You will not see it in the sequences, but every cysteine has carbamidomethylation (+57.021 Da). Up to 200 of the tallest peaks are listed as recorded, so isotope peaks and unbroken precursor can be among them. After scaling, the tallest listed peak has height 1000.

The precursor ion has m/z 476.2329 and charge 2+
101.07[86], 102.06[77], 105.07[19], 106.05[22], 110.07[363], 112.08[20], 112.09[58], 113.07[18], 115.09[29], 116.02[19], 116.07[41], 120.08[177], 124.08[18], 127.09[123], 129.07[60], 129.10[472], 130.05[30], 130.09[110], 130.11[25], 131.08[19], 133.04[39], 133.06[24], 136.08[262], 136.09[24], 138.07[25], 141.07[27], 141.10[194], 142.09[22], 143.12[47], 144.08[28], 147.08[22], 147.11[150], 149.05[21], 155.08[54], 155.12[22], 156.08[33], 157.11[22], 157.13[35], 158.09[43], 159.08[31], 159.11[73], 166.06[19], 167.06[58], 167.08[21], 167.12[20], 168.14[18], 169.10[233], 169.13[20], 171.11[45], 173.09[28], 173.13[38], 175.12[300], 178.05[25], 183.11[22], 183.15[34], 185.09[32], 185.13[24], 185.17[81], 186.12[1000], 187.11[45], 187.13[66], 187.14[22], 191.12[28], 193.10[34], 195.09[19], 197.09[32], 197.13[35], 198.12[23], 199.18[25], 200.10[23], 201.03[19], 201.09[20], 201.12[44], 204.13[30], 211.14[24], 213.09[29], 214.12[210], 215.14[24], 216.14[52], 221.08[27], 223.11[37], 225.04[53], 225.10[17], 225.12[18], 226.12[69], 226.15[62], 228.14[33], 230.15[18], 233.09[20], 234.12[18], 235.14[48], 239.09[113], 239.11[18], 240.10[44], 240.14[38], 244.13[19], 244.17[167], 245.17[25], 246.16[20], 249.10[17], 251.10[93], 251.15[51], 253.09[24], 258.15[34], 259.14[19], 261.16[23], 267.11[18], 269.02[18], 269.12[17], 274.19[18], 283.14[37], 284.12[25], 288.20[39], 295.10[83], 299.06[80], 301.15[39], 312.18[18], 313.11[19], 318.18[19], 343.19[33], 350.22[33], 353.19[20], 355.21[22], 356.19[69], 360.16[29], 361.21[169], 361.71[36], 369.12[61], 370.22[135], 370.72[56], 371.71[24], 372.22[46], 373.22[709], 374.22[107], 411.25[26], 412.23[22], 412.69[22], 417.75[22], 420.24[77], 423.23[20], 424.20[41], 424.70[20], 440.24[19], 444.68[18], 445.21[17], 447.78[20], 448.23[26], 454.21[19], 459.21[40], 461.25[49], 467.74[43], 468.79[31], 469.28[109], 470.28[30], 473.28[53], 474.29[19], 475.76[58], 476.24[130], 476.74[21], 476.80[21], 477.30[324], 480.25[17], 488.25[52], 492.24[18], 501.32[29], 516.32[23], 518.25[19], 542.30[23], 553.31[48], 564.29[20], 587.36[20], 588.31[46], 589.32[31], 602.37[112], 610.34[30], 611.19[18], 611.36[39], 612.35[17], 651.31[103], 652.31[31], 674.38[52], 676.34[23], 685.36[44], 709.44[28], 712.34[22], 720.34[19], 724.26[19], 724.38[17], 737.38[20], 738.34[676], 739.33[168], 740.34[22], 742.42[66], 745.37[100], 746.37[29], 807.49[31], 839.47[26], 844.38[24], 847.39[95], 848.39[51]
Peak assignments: y(1)+ = 175.12; y(3)+ = 373.22; y(4)+ = 488.25; y(5)+ = 651.31; y(6)+ = 738.34; b(2)+ = 214.12; b(3)+ = 301.15; y(1)-H2O+ = 157.11; y(1)-NH3+ = 158.09; y(2)-NH3+ = 259.14; y(3)-H2O+ = 355.21; y(3)-NH3+ = 356.19; y(6)-H2O+ = 720.34; b(2)-NH3+ = 197.09; b(3)-H2O+ = 283.14; b(3)-NH3+ = 284.12; a(2)+ = 186.12; imm. R-NH3 = 112.09; imm. Y = 136.08; a(2)+ M+1 = 187.13; y(3)+ M+1 = 374.22; y(5)+ M+1 = 652.31
Shortlist: {"NVSYDPTR": "98%"}
Precursor mass error: +5.8 ppm
Cleavages seen: 5 of 7
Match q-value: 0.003
Residues whose order the peaks leave open: N1-V2, P6-T7

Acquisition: The enzyme used for digestion was trypsin. Fragmentation: HCD; instrument: Q Exactive.